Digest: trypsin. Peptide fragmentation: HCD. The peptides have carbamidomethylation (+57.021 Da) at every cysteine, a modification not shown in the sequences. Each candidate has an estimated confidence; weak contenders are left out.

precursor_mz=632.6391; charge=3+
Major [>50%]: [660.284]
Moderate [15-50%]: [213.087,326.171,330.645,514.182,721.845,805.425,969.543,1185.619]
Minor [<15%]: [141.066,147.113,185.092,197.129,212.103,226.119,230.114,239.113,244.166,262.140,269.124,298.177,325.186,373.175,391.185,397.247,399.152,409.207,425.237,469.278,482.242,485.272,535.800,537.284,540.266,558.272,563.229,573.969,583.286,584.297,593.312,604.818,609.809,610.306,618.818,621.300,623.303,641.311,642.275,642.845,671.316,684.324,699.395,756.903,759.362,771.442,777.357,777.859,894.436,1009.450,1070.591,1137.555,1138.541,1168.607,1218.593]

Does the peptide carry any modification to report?
Yes, the peptide carries cyclisation to pyroglutamate on the N-terminus.

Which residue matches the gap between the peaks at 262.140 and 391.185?
The residue matching the gap of 129.045 is glutamate (E), residue mass 129.043.

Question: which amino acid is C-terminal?
Residue: lysine (K).

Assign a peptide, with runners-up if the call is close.
[Gln->pyro-Glu]-QLTQTTHTDKVPGDEDK
Conf.: near certain

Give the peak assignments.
[(147.113, "y_1"), (197.129, "a_2"), (212.103, "internal-TQ-H2O"), (230.114, "internal-TQ"), (239.113, "internal-TH"), (262.140, "y_2"), (298.177, "a_3"), (326.171, "b_3"), (330.645, "y_6 2+"), (373.175, "y_3-H2O"), (391.185, "y_3"), (399.152, "internal-PGDE"), (514.182, "internal-PGDED"), (563.229, "y_5"), (609.809, "b_11-H2O 2+"), (610.306, "b_11-NH3 2+"), (618.818, "b_11 2+"), (642.275, "y_6-H2O"), (660.284, "y_6"), (671.316, "y_12 2+"), (721.845, "y_13 2+"), (759.362, "y_7"), (777.357, "y_14-NH3 2+"), (777.859, "y_14-NH3 2+ 13C"), (894.436, "b_8"), (1009.450, "b_9"), (1137.555, "b_10"), (1218.593, "b_11-H2O")]

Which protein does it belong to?
Proliferation marker protein Ki-67 (MKI67, P46013), residues 2139 to 2155.

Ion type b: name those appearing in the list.
b3, b8, b9, b10 and b11.

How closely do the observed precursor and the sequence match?
By calculation the m/z is 632.6376, which means an error of +2.4 ppm.

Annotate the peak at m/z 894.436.
Ion b_8 is the peak at m/z 894.436: the first 8 residues (QLTQTTHT), charge 1+.